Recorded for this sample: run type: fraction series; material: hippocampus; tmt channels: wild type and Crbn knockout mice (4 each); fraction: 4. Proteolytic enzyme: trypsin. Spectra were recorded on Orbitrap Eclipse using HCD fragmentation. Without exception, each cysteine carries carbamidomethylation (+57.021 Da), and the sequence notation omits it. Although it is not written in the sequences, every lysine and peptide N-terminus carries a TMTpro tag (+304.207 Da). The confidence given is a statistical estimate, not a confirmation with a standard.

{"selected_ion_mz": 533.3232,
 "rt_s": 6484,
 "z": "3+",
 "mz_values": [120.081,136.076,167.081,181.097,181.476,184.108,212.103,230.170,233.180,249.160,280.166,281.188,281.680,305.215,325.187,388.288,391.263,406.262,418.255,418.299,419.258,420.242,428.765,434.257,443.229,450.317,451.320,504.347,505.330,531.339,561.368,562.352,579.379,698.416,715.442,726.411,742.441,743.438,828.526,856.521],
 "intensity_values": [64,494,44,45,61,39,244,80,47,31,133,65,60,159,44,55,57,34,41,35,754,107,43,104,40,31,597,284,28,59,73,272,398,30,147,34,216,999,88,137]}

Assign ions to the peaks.
451.320 is y1 +K, 579.379 is y2 +Q, 742.441 is y3 +Y, 419.258 is b1 +N, 743.438 is b4 +LPN, 856.521 is b5 +L, 561.368 is y2-H2O, 562.352 is y2-NH3, 281.680 is y2-NH3^2, 726.411 is b4-NH3, 391.263 is a1, 504.347 is a2, 715.442 is a4, 828.526 is a5, 184.108 is internal PN-CO, 212.103 is internal PN, 325.187 is internal LPN, 136.076 is imm Y, 305.215 is intact tag

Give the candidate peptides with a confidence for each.
NLPNLYQK [0.99]

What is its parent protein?
Stress-induced-phosphoprotein 1 (Stip1, Q60864, Mus musculus), residues 129 to 136.